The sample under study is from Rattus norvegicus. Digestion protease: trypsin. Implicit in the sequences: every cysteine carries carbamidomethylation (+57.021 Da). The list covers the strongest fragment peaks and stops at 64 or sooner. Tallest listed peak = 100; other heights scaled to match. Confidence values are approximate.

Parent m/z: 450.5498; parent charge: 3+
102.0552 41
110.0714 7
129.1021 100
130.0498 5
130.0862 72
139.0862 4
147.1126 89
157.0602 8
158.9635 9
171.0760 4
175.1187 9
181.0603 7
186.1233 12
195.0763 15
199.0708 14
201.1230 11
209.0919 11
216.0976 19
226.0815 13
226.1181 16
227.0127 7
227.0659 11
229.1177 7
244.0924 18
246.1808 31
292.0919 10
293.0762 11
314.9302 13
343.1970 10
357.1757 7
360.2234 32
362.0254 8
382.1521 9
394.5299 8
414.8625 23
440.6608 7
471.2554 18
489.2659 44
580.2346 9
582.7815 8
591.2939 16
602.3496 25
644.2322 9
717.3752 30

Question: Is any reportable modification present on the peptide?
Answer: Yes, it is modified: oxidation on M3.

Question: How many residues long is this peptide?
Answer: 11 residues in total.

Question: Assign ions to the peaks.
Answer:
immonium E: 102.0552
y1-H2O: 129.1021
y1-NH3: 130.0862
y1: 147.1126
internal DL-CO: 201.1230
a2: 216.0976
b2-H2O: 226.0815
b2-NH3: 227.0659
internal DL: 229.1177
b2: 244.0924
y2: 246.1808
y3-NH3: 343.1970
internal LEN: 357.1757
y3: 360.2234
y4-H2O: 471.2554
y4: 489.2659
y5: 602.3496
y6: 717.3752

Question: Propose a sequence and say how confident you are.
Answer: NEM[+15.9949]NKDLENVK
P(correct): 0.99

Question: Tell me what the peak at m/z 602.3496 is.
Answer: That peak, m/z 602.3496, is y5: the last 5 residues (LENVK), charge 1+.

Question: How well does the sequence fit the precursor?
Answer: Against the calculated m/z of 450.5504, the error is -1.3 ppm.

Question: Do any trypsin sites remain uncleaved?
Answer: Missed cleavage count: 1; located after K5.

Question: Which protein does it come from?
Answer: Apolipoprotein A-I (Apoa1, P04639), residues 107 to 117.